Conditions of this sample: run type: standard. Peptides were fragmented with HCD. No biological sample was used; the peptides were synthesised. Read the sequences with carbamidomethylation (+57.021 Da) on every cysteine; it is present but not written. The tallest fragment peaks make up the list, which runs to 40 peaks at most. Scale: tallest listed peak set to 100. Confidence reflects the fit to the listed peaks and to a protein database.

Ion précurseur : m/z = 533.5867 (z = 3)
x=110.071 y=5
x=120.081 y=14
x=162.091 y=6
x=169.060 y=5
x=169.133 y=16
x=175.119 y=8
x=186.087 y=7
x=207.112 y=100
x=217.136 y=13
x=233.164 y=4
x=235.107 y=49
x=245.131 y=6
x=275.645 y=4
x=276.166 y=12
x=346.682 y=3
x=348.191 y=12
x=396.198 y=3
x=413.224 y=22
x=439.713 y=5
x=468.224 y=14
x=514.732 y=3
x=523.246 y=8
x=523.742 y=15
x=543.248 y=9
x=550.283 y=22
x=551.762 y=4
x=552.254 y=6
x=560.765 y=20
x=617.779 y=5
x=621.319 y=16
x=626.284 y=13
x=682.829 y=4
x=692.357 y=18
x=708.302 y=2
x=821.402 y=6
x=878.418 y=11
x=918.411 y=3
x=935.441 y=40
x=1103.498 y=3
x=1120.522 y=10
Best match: SFLMGQGGEAAHHTR (0.99)
PTMs: none
Monoisotopic mass: 1597.7420 Da
Mass error: -2.3 ppm
Explained intensity: 90%
Bonds covered: 12 of 14
Stretches of unproven order: S1-F2, G5-Q6
Peak assignments: immonium H at 110.07 | immonium F at 120.08 | y1 at 175.12 | internal-GQ at 186.09 | a2 at 207.11 | internal-LM-CO at 217.14 | b2 at 235.11 | internal-LM at 245.13 | y4²⁺ at 275.65 | y2 at 276.17 | y6²⁺ at 346.68 | b3 at 348.19 | y3-NH3 at 396.20 | y3 at 413.22 | y8²⁺ at 439.71 | y9²⁺ at 468.22 | y10-H2O²⁺ at 523.25 | y10-NH3²⁺ at 523.74 | y4 at 550.28 | y11-H2O²⁺ at 551.76 | y11-NH3²⁺ at 552.25 | y11²⁺ at 560.77 | y5 at 621.32 | y12²⁺ at 626.28 | y13²⁺ at 682.83 | y6 at 692.36 | y7 at 821.40 | y8 at 878.42 | y9-NH3 at 918.41 | y9 at 935.44 | y11-NH3 at 1103.50 | y11 at 1120.52